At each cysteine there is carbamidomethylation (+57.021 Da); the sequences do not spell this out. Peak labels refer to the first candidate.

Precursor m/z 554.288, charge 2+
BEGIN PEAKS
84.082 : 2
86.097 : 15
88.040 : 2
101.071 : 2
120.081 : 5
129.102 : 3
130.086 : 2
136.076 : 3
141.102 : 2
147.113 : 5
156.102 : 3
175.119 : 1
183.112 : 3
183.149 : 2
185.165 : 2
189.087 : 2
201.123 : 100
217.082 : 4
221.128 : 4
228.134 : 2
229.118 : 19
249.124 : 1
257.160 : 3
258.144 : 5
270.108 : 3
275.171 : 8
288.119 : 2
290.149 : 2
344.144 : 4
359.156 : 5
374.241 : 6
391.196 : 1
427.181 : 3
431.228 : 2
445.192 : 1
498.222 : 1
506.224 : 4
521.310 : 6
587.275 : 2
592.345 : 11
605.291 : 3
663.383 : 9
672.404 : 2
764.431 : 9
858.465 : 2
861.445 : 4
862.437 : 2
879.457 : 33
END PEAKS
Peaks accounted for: y_1 = 147.113; y_2 = 275.171; y_3 = 374.241; y_4 = 521.310; y_5 = 592.345; y_6 = 663.383; y_7 = 764.431; y_8 = 879.457; b_2 = 229.118; b_3 = 344.144; b_4 = 445.192; y_1-H2O = 129.102; y_1-NH3 = 130.086; y_2-H2O = 257.160; y_2-NH3 = 258.144; y_8-H2O = 861.445; y_8-NH3 = 862.437; y_8-H2O++ = 431.228; b_4-H2O = 427.181; b_5-H2O = 498.222; a_1 = 88.040; a_2 = 201.123; internal DT-CO = 189.087; internal DT = 217.082; internal VQ = 228.134; internal DTA-H2O = 270.108; internal DTA = 288.119; internal AAF = 290.149; internal DTAA = 359.156; internal TAAF = 391.196; imm K-NH3 = 84.082; imm L/I = 86.097; imm Q = 101.071; imm F = 120.081
Possible identities:
#1 DIDTAAFVQK (prob. 0.99)
PTMs: none
Elemental formula: C49H78N12O17
Intensity explained: 89%
Bond coverage: 8 of 9
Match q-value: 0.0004
Observed mass: 1106.561 Da

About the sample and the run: The sample was prepared from Arabidopsis thaliana. The sample: strain: Col-0; material: root; treatment: biotin 150 µM, 1 h; extract: streptavidin pull-down of biotinylated proteins. Cleavage enzyme: trypsin. Spectra from Q Exactive HF. Processing: isotope clusters collapsed and converted to charge 1; other peaks left as measured.